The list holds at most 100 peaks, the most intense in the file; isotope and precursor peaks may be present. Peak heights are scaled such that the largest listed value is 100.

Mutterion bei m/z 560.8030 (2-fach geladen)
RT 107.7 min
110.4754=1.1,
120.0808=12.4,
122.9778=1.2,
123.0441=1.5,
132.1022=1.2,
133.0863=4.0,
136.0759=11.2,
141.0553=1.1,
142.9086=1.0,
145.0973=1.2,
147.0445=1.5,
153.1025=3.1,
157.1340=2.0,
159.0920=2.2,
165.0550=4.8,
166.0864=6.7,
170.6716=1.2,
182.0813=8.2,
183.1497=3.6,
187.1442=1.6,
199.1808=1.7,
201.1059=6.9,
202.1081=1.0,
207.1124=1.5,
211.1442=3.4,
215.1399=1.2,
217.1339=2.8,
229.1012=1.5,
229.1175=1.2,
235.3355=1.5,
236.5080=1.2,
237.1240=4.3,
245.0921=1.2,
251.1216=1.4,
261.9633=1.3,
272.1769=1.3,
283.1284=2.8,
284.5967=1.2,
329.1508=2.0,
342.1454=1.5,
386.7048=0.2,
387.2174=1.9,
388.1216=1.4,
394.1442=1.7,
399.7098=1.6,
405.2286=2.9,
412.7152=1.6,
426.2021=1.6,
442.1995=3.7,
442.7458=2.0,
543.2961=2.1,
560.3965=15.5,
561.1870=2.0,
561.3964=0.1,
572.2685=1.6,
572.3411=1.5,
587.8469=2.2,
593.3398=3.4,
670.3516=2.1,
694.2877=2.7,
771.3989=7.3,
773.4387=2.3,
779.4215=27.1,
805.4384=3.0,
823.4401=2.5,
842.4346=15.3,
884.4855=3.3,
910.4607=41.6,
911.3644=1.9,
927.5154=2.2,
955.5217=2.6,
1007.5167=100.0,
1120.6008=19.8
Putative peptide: LPMWRVTAF
Conf.: firm
Other contenders: none found
Calculated monoisotopic mass: 1119.5899 Da
Mass error: +1.4 ppm
Explained intensity: 64%
Measured neutral mass: 1119.591 Da
Ions assigned: 1007.5167 is y8, 910.4607 is y7, 779.4215 is y6, 1120.6008 is precursor, 120.0808 is Imm-F, 771.3989 is PMWRVT internal, 201.1059 is PM-CO internal, 166.0864 is y1, 237.1240 is y2, 183.1497 is a2, 211.1442 is b2, 593.3398 is y5, 884.4855 is b7, 955.5217 is b8, 159.0920 is Imm-W, 670.3516 is PMWRV internal, 442.7458 is b7^2+, 229.1012 is PM internal, 202.1081 is PM-CO internal iso1

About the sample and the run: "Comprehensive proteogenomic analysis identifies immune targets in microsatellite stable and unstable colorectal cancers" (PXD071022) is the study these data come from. The sample was sourced from Homo sapiens. Sample details: material: primary tumor tissue (colon); clinical group: colorectal adenocarcinoma; extract: HLA class I peptides (W6/32 immunoprecipitation). Enzyme field: none; sample not digested. Spectra were acquired on Orbitrap Ascend.